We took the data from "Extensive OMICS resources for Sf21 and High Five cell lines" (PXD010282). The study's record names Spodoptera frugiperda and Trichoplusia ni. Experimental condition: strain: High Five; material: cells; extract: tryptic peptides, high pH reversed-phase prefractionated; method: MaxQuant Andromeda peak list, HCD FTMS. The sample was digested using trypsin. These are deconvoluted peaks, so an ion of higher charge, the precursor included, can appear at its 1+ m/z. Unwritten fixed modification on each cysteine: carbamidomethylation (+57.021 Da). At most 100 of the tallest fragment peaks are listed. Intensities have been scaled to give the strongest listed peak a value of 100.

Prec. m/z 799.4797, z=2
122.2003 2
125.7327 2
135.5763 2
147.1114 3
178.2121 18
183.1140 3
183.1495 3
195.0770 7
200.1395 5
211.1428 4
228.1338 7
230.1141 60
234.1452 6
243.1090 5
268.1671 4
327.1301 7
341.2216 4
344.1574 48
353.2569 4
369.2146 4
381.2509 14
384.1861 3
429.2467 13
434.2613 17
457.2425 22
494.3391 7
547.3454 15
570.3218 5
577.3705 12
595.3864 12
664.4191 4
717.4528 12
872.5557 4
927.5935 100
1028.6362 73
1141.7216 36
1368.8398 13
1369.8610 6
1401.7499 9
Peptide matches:
  TQNLLTPIGIITVSK, 0.99
Elemental formula: C72H128N18O22
Monoisotopic mass: 1596.9451 Da
Mass error: -0.1 ppm
Bond coverage: 10 of 14
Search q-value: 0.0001
From protein: Zinc finger protein 613-like isoform X1 (LOC113494092, A0A7E5VIF8)
Residues: 93-107
Neutral mass: 1596.945 Da
Explained peaks:
y1: 147.1114
y2: 234.1452
y4: 434.2613
y5: 547.3454
y7: 717.4528
y9: 927.5935
y10: 1028.6362
y11: 1141.7216
y13: 1368.8398
b2: 230.1141
b3: 344.1574
b4: 457.2425
b5: 570.3218
b3-NH3: 327.1301
a4: 429.2467
internal PI-CO: 183.1495
internal NL-CO: 200.1395
internal PI: 211.1428
internal NL: 228.1338
internal QN: 243.1090
internal PIG: 268.1671
internal NLL: 341.2216
internal TPIG: 369.2146
internal PIGI: 381.2509
internal PIGIIT: 595.3864